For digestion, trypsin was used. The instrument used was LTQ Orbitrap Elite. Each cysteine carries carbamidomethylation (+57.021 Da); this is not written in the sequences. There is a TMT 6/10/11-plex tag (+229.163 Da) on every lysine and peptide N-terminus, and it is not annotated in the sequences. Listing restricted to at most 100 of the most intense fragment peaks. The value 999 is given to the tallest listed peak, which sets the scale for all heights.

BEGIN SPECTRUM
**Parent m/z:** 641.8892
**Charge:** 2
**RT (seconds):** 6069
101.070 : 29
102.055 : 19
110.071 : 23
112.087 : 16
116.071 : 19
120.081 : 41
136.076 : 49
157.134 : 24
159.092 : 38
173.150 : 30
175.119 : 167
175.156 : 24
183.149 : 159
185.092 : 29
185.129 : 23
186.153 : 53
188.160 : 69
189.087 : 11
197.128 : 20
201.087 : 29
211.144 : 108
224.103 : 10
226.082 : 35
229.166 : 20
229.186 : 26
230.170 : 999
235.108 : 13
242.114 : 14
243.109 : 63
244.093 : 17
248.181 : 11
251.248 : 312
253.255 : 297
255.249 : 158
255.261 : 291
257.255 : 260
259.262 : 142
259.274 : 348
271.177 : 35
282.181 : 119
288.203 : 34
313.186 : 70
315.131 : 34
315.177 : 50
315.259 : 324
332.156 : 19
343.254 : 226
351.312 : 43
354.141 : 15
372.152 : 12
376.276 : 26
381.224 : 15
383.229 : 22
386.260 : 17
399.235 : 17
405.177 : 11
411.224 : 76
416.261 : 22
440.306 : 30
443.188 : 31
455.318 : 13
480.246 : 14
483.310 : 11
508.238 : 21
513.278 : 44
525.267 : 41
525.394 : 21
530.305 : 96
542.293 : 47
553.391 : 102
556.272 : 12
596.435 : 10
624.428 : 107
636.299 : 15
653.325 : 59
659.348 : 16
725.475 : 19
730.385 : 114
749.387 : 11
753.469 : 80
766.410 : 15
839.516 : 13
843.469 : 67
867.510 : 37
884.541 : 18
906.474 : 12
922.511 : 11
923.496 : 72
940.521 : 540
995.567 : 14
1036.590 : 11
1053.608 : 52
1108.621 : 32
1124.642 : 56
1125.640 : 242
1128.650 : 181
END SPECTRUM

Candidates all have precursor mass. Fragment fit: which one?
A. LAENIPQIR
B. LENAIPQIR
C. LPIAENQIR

C
Count of matched b and y ions: 7 for A, 7 for B and 15 for C.

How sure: almost certain, 99%
Fragment annotation: Q immonium (101.070), E immonium (102.055), R-NH3 immonium (112.087), y(1) (175.119), tag ion (230.170), y(2)-NH3 (271.177), int. PIA (282.181), y(2) (288.203), int. AEN (315.131), a(1) (315.259), b(1) (343.254), int. ENQ-H2O (354.141), int. ENQ (372.152), y(3)-NH3 (399.235), int. PIAE (411.224), y(3) (416.261), b(2) (440.306), int. AENQ (443.188), y(4)-NH3 (513.278), int. PIAEN (525.267), a(3) (525.394), y(4) (530.305), b(3) (553.391), a(4) (596.435), b(4) (624.428), int. PIAENQ (653.325), y(5) (659.348), a(5) (725.475), y(6) (730.385), b(5) (753.469), a(6) (839.516), y(7) (843.469), b(6) (867.510), y(8)-H2O (922.511), y(8)-NH3 (923.496), y(8) (940.521), b(7) (995.567)